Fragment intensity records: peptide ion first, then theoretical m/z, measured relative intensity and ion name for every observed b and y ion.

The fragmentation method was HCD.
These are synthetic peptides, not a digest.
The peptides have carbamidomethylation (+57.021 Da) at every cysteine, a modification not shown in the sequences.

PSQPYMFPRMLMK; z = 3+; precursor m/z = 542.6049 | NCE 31
147.1128 (21) <y1>
185.0921 (12) <b2>
278.1533 (7) <y2>
313.1506 (10) <b3>
388.2195 (3) <y6(2+)>
391.2374 (1) <y3>
410.2034 (1) <b4>
461.7537 (5) <y7(2+)>
522.2778 (2) <y4>
527.2739 (4) <y8(2+)>
552.7684 (1) <b9(2+)>
573.2667 (4) <b5>
608.8056 (7) <y9(2+)>
657.3320 (100) <y10(2+)>
674.8307 (4) <b11(2+)>
678.3790 (2) <y5>
721.3613 (2) <y11(2+)>
764.8773 (17) <y12(2+)>
775.4317 (20) <y6>
922.5001 (13) <y7>
1053.5406 (13) <y8>
1216.6039 (6) <y9>
1235.5699 (1) <b10>
1313.6567 (12) <y10>

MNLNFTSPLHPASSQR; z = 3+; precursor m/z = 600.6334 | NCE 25
246.0907 (50) <b2>
323.1694 (6) <y6(2+)>
359.1747 (12) <b3>
391.6988 (4) <y7(2+)>
448.2408 (2) <y8(2+)>
473.2177 (5) <b4>
496.7672 (25) <y9(2+)>
540.2833 (35) <y10(2+)>
548.2787 (1) <y5>
578.2844 (2) <b10(2+)>
590.8071 (67) <y11(2+)>
620.2861 (5) <b5>
645.3315 (33) <y6>
664.3413 (68) <y12(2+)>
721.3628 (100) <y13(2+)>
777.9048 (76) <y14(2+)>
782.3904 (5) <y7>
834.9263 (25) <y15(2+)>
992.5272 (9) <y9>
1079.5592 (5) <y10>

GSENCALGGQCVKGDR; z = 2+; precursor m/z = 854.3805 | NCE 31
175.1190 (14) <y1>
347.1674 (28) <y3>
475.2623 (12) <y4>
548.1769 (4) <b5>
574.3307 (4) <y5>
619.2141 (3) <b6>
660.8110 (10) <y12(2+)>
717.8325 (12) <y13(2+)>
732.2981 (5) <b7>
734.3614 (11) <y6>
782.3538 (5) <y14(2+)>
862.4200 (3) <y7>
919.4414 (22) <y8>
976.4629 (100) <y9>
1089.5470 (44) <y10>
1160.5841 (27) <y11>
1320.6147 (13) <y12>

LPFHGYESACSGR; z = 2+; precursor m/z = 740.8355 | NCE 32
175.1190 (4) <y1>
211.1441 (13) <b2>
232.1404 (2) <y2>
319.1725 (3) <y3>
358.2125 (4) <b3>
479.2031 (2) <y4>
495.2714 (10) <b4>
550.2402 (4) <y5>
552.2929 (3) <b5>
562.2329 (91) <y10(2+)>
635.7671 (17) <y11(2+)>
637.2722 (16) <y6>
684.2935 (59) <y12(2+)>
715.3562 (2) <b6>
766.3148 (16) <y7>
844.3988 (2) <b7>
929.3782 (23) <y8>
986.3996 (100) <y9>
1002.4680 (2) <b9>
1123.4585 (28) <y10>
1162.4987 (1) <b10>
1270.5270 (25) <y11>
1367.5797 (3) <y12>

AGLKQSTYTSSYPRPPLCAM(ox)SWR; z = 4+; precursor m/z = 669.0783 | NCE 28
129.0659 (1) <b2>
175.1190 (2) <y1>
242.1499 (2) <b3>
343.6952 (1) <b7(2+)>
370.2449 (2) <b4>
413.6704 (1) <y6(2+)>
425.2269 (2) <b8(2+)>
448.2303 (2) <y3>
462.8972 (3) <y11(3+)>
475.7507 (10) <b9(2+)>
498.3035 (4) <b5>
517.2516 (1) <y12(3+)>
567.2651 (2) <y9(2+)>
585.3355 (2) <b6>
595.2657 (3) <y4>
608.9555 (1) <y15(3+)>
644.3144 (2) <b12(2+)>
645.3157 (2) <y10(2+)>
663.3099 (1) <y16(3+)>
666.3028 (3) <y5>
670.0034 (11) <b18(3+)>
686.3832 (20) <b7>
693.8421 (100) <y11(2+)>
775.3738 (20) <y12(2+)>
811.3877 (1) <y20(3+)>
818.8898 (36) <y13(2+)>
826.3334 (2) <y6>
849.4465 (16) <b8>
862.4058 (39) <y14(2+)>
868.0895 (1) <y22(3+)>
912.9296 (24) <y15(2+)>
924.4861 (1) <b17(2+)>
950.4942 (4) <b9>
994.4613 (3) <y16(2+)>
1037.5262 (1) <b10>
1124.5582 (2) <b11>
1133.5231 (3) <y9>

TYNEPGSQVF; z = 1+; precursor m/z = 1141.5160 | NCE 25
166.0863 (1) <y1>
265.1183 (1) <b2>
379.1612 (2) <b3>
393.2133 (1) <y3>
508.2038 (5) <b4>
605.2566 (1) <b5>
634.3195 (100) <y6>
662.2780 (2) <b6>
749.3101 (6) <b7>
763.3621 (5) <y7>
877.3687 (20) <b8>
976.4371 (21) <b9>
1040.4684 (1) <y9>